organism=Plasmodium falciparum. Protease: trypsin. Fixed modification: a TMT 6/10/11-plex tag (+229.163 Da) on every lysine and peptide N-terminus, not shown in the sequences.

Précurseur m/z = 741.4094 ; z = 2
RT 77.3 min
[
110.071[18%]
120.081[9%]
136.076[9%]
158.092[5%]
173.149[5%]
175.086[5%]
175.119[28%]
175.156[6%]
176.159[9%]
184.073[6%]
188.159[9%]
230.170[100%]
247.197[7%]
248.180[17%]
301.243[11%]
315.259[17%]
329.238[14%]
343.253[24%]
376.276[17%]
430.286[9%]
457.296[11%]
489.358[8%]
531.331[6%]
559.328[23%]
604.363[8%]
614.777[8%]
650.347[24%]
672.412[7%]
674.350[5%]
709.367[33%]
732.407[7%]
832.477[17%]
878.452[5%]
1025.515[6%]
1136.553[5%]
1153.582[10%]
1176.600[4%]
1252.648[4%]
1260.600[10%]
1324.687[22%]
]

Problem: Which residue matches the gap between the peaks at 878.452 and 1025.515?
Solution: With a residue mass of 147.068, phenylalanine (F) matches the gap of 147.063.

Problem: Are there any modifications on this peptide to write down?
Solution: Yes. Mods: deamidation on N5.

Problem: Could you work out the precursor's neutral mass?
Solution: Result 1480.804 Da; calc: (m/z − 1.00728) × 2.

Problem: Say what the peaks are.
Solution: imm(F) at 120.081 | y1-NH3 at 158.092 | y1 at 175.119 | whole tag at 230.170 | a1 at 301.243 | b1 at 329.238 | b2 at 457.296 | b3 at 604.363 | y6 at 650.347 | p-H2O(2+) at 732.407 | b5 at 832.477 | y8 at 878.452 | y9 at 1025.515 | y10-NH3 at 1136.553 | y10 at 1153.582 | b9-H2O at 1176.600

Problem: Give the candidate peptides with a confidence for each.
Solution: VQFLN(deam)STSSIR
Estimated confidence: 99%

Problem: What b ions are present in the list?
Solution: b1, b2, b3 and b5.

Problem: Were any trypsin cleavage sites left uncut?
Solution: Zero.

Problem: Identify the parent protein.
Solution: Rhoptry neck protein 2 (ron2, B9A597), residues 589 to 599.

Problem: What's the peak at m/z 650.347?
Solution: The peak at m/z 650.347 is y6: the last 6 residues (STSSIR), charge 1+.